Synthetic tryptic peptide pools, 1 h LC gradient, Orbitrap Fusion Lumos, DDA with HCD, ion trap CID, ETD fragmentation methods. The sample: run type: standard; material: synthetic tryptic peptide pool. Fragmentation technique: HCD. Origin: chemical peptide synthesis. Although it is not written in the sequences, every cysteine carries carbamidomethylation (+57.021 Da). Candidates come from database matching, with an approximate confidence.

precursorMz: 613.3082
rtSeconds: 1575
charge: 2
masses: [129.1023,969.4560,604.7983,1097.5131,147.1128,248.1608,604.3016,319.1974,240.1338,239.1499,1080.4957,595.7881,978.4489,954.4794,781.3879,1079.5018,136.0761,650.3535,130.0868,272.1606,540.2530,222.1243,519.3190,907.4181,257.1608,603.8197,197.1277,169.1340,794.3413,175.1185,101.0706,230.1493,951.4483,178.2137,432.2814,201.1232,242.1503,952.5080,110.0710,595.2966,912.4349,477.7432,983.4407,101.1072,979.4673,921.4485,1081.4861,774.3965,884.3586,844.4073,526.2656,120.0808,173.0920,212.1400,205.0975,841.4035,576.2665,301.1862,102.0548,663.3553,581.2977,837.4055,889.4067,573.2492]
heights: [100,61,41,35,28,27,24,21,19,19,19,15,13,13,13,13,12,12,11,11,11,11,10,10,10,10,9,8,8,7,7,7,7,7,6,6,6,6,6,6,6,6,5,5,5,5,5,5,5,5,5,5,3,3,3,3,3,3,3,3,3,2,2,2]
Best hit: KQGMMMSIATK, probability 99%
Calculated mass: 1224.6029 Da; Mass error: -0.8 ppm; Share of listed intensity explained: 77%; Backbone bonds with an ion: 10 of 10; Neutral mass: 1224.602 Da
Ion assignments: 129.1023 y1-H2O, 969.4560 y9, 604.7983 prec-NH3 2+, 1097.5131 y10, 147.1128 y1, 248.1608 y2, 604.3016 prec-H2O 2+, 319.1974 y3, 240.1338 b2-NH3, 239.1499 b2-H2O, 1080.4957 y10-NH3, 978.4489 b9, 781.3879 y7, 1079.5018 b10, 650.3535 y6, 130.0868 y1-NH3, 272.1606 internal SIA, 540.2530 b10 2+, 519.3190 y5, 907.4181 b8, 257.1608 b2, 794.3413 b7, 101.0706 imm. Q, 230.1493 y2-H2O, 951.4483 y9-H2O, 432.2814 y4, 201.1232 internal SI, 912.4349 y8, 101.1072 a1, 979.4673 b9 iso1, 1081.4861 y10-NH3 iso1, 173.0920 internal AT, 576.2665 b5, 301.1862 y3-H2O, 889.4067 b8-H2O